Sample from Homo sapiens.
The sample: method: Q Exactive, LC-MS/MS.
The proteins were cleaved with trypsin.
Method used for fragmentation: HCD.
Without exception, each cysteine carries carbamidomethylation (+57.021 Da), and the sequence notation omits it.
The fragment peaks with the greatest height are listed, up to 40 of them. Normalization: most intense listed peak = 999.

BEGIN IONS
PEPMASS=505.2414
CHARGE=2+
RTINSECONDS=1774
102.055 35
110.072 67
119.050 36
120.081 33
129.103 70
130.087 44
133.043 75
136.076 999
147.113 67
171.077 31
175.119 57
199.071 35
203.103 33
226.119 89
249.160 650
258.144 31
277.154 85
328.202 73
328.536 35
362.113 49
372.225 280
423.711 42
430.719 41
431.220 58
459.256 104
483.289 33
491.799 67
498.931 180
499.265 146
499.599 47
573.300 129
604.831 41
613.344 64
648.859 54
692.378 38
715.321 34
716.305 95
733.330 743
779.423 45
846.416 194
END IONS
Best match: YLCNSPQK - confident
Modifications: only the fixed ones
Matched intensity: 75%
Protein: Long-chain fatty acid transport protein 2 (SLC27A2, O14975)
Protein positions: 318-325
Order not shown by the fragments: P6-Q7
Assigned peaks: 129.103 = y1-H2O | 130.087 = y1-NH3 | 133.043 = imm(C(cam)) | 136.076 = imm(Y) | 147.113 = y1 | 226.119 = internal PQ | 249.160 = a2 | 258.144 = y2-NH3 | 277.154 = b2 | 362.113 = internal CNS | 372.225 = y3 | 423.711 = y7++ | 459.256 = y4 | 573.300 = y5 | 715.321 = y6-H2O | 716.305 = y6-NH3 | 733.330 = y6 | 846.416 = y7